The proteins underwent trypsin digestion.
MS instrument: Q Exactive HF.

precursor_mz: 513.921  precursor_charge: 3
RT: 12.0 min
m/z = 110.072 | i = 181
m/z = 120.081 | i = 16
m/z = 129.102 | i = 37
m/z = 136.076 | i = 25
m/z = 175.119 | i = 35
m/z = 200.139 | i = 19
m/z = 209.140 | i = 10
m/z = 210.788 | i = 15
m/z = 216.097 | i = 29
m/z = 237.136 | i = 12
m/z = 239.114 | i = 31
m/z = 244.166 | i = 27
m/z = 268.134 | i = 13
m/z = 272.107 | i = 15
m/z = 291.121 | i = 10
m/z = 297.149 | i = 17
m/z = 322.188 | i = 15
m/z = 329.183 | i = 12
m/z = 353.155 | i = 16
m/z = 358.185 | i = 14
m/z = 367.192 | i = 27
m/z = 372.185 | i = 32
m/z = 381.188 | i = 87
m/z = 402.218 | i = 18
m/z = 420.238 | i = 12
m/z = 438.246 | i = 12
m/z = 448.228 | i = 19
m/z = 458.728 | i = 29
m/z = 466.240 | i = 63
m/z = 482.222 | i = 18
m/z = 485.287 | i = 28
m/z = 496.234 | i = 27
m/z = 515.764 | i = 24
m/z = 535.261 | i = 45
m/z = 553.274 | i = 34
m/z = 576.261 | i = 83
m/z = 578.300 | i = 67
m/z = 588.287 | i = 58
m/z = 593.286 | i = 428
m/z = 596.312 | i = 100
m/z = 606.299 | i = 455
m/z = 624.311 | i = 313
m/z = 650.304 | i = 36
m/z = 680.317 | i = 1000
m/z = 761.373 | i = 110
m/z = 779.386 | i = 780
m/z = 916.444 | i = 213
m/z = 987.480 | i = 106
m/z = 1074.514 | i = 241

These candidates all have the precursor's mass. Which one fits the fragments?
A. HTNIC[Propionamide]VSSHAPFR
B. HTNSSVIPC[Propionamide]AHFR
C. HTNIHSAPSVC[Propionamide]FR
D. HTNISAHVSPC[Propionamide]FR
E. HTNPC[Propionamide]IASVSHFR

The answer is D. The matched b and y ions number 6 for A, 4 for B, 10 for C, 18 for D and 5 for E.

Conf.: fairly high, 90%
Labelled peaks: 110.072 is immonium H | 120.081 is immonium F | 175.119 is y1 | 209.140 is int(HV-CO) | 216.097 is int(TN) | 237.136 is int(HV) | 239.114 is b2 | 268.134 is b5-H2O^2 | 272.107 is int(PC[Propionamide]) | 297.149 is y4^2 | 322.188 is y2 | 329.183 is int(TNI) | 353.155 is b3 | 372.185 is b7-H2O^2 | 381.188 is b7^2 | 438.246 is a4 | 448.228 is b4-H2O | 458.728 is y7^2 | 466.240 is b4 | 496.234 is y3 | 535.261 is b5-H2O | 553.274 is b5 | 576.261 is y4-NH3 | 593.286 is y4 | 596.312 is a6 | 606.299 is b6-H2O | 624.311 is b6 | 680.317 is y5 | 761.373 is b7 | 779.386 is y6 | 916.444 is y7 | 987.480 is y8 | 1074.514 is y9